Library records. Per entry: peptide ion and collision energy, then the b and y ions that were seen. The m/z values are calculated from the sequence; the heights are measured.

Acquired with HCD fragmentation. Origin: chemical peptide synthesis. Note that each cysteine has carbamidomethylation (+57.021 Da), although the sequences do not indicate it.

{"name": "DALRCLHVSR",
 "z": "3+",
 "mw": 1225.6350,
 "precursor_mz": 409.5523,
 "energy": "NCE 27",
 "Mz": [175.1190, 187.0713, 249.6428, 262.1510, 306.1848, 308.6472, 361.2194, 386.2001, 433.7187, 456.2565, 464.2507, 483.2529, 498.2783, 520.7927, 526.7689, 556.3113, 611.3624, 616.2872, 729.3712, 771.3930, 866.4301],
 "int": [0.13, 0.12, 0.31, 0.32, 0.03, 0.04, 1.00, 0.04, 0.37, 0.09, 0.20, 0.04, 0.41, 0.52, 0.02, 0.10, 0.02, 0.15, 0.27, 0.02, 0.03],
 "ann": ["y1", "b2", "y4^2", "y2", "y5^2", "b5^2", "y3", "y6^2", "b7^2", "b4", "y7^2", "b8^2", "y4", "y8^2", "b9^2", "y9^2", "y5", "b5", "b6", "y6", "b7"]}

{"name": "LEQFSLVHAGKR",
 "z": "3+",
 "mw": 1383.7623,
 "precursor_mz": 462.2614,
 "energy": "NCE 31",
 "Mz": [175.1190, 216.1399, 243.1339, 284.6693, 334.2036, 360.2354, 371.1925, 390.7456, 431.2725, 434.2616, 507.7958, 518.2609, 568.3314, 571.8251, 605.2930, 636.3464, 667.3998, 780.4839, 867.5159, 1014.5844],
 "int": [0.90, 0.14, 0.76, 0.38, 0.24, 0.24, 0.14, 0.21, 0.52, 0.83, 0.86, 0.10, 1.00, 0.55, 0.28, 0.45, 0.38, 0.14, 0.34, 0.10],
 "ann": ["y1", "y4^2", "b2", "y5^2", "y6^2", "y3", "b3", "y7^2", "y4", "y8^2", "y9^2", "b4", "y5", "y10^2", "b5", "y11^2", "y6", "y7", "y8", "y9"]}

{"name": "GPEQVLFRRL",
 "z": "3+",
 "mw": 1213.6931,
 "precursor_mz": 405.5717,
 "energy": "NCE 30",
 "Mz": [155.0815, 296.1899, 352.7319, 402.2661, 466.2954, 530.8167, 579.3431],
 "int": [0.12, 0.03, 0.04, 0.10, 0.33, 1.00, 0.06],
 "ann": ["b2", "y4^2", "y5^2", "y6^2", "y7^2", "y8^2", "y9^2"]}

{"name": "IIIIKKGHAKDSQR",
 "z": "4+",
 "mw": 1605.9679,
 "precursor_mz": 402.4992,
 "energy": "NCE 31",
 "Mz": [175.1190, 227.1754, 303.1775, 317.1694, 340.2595, 352.6879, 385.5511, 390.2096, 421.2174, 423.2458, 449.7281, 460.9405, 498.6352, 505.2365, 513.7756, 577.8231, 633.3315, 634.3651, 690.9072, 704.3686, 841.4275, 898.4490, 1026.5439],
 "int": [0.06, 0.27, 0.01, 0.03, 0.01, 0.06, 0.11, 0.18, 0.07, 0.25, 0.18, 0.60, 0.36, 0.18, 0.52, 1.00, 0.10, 0.75, 0.10, 0.11, 0.03, 0.10, 0.03],
 "ann": ["y1", "b2", "y2", "y5^2", "b3", "y6^2", "y10^3", "y3", "y7^2", "y11^3", "y8^2", "y12^3", "y13^3", "y4", "y9^2", "y10^2", "y5", "y11^2", "y12^2", "y6", "y7", "y8", "y9"]}

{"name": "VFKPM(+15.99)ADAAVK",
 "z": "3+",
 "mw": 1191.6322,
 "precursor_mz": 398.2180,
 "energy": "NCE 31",
 "Mz": [147.1128, 246.1812, 247.1441, 317.2183, 388.2554, 403.1993, 409.7075, 473.7549, 503.2824, 547.2892, 574.3195, 721.3549, 805.3913, 818.4077, 876.4284, 947.4655],
 "int": [0.34, 0.15, 0.02, 0.06, 0.22, 0.04, 0.89, 0.25, 0.05, 0.07, 0.18, 0.14, 0.01, 1.00, 0.02, 0.01],
 "ann": ["y1", "y2", "b2", "y3", "y4", "b7^2", "y8^2", "y9^2", "y5", "y10^2", "y6", "y7", "b7", "y8", "b8", "b9"]}